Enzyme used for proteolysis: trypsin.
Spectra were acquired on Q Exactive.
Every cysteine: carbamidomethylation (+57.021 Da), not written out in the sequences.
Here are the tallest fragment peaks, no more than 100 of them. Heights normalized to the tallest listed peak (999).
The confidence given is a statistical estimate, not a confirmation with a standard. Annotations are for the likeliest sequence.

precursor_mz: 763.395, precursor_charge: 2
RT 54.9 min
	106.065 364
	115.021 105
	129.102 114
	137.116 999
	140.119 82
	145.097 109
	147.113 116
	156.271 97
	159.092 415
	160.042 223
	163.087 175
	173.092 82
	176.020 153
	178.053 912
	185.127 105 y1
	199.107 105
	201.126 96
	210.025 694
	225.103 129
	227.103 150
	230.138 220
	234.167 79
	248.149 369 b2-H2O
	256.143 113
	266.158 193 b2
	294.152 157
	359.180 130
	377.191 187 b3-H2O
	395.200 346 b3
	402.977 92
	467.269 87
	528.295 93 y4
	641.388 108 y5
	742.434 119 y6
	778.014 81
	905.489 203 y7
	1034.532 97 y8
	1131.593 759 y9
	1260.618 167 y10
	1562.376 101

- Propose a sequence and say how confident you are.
  EK(+8)EPEYTLLTER(+10)
P(correct): 99%
Runners-up: n/a

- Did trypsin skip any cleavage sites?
  No.

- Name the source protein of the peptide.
  Double-stranded RNA-binding protein Staufen homolog 1 (STAU1, O95793), residues 300 to 311.

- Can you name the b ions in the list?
  b2 and b3.